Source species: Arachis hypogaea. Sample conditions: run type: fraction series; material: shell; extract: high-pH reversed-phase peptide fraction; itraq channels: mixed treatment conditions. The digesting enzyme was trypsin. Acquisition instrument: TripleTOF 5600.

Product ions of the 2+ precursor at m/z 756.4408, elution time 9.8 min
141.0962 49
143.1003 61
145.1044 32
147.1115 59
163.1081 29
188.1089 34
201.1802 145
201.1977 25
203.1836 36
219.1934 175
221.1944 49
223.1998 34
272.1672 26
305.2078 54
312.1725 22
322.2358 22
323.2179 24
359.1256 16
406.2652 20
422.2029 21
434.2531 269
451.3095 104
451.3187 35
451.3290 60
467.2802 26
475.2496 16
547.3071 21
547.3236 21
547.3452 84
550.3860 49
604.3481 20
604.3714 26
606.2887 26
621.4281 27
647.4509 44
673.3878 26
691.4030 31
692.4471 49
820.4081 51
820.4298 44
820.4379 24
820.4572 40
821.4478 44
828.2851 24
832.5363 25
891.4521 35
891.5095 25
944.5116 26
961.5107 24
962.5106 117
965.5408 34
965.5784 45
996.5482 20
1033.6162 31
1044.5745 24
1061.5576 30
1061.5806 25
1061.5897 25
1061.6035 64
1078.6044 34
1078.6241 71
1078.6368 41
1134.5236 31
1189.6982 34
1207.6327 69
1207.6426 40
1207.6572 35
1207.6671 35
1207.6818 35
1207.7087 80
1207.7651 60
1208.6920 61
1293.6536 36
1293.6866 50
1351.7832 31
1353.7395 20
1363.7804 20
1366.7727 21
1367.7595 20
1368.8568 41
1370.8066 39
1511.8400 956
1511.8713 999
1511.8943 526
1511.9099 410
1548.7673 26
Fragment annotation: 451.3187 = y1; 550.3860 = y2; 621.4281 = y3; 692.4471 = y4; 965.5408 = y7; 1078.6368 = y8; 434.2531 = b1; 547.3452 = b2; 604.3714 = b3; 691.4030 = b4; 820.4379 = b5; 962.5106 = b7; 1061.5806 = b8; 891.5095 = y6-NH3; 1061.6035 = y8-NH3; 673.3878 = b4-H2O; 944.5116 = b7-H2O; 406.2652 = a1; 1511.8943 = precursor
Top candidate: (itraq8)-ELGSEAAVK(itraq8)
Confidence in the match: very strong
Not ruled out: none in contention
Modified residues: an iTRAQ 8-plex tag on the N-terminus and an iTRAQ 8-plex tag on K9
Molecular formula: C52[13C]14H114N16[15N]2O21
Share of listed intensity explained: 23%
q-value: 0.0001
Species: Arachis hypogaea
Observed mass: 1510.867 Da
Order taken from the database: none